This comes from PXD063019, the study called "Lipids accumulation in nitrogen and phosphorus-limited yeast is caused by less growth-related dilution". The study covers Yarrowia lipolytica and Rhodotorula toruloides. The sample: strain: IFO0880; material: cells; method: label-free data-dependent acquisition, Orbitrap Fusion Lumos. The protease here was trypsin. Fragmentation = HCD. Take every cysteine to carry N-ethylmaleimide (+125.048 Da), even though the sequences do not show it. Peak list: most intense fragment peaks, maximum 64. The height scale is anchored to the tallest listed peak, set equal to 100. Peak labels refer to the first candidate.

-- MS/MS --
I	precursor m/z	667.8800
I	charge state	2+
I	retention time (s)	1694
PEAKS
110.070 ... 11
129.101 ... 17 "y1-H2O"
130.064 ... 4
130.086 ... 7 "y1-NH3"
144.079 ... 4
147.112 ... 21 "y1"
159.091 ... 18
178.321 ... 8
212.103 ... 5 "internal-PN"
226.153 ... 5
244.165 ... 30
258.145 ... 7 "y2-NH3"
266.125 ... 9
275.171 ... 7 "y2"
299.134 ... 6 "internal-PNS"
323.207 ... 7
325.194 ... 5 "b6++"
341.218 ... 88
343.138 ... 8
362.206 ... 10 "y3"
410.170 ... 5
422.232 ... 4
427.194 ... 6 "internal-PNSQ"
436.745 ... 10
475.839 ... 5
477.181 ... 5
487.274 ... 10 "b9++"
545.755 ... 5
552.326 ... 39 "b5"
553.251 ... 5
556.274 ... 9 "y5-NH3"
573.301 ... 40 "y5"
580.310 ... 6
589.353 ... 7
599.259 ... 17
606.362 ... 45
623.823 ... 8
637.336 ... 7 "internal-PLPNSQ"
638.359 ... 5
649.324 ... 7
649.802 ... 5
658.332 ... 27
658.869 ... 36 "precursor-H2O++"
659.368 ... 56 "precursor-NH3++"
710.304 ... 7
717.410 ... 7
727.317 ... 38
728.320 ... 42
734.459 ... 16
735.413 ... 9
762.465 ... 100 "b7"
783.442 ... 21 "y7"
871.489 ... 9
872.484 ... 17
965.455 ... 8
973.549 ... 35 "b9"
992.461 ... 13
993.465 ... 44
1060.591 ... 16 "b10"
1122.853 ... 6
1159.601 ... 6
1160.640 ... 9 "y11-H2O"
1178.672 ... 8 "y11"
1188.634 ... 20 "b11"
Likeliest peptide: RPQAVPLPNSQK, 0.99
Molecular formula: C58H99N19O17; Precursor mass error: -0.9 ppm; Cleavages seen: 7 of 11; Neutral mass: 1333.745 Da
Likely co-fragmented peptide: SSWTHQPPAPPK [z=2] - y2 244.165, y3 341.218, b5 599.259, y6 606.362, b6 727.317, b9 992.461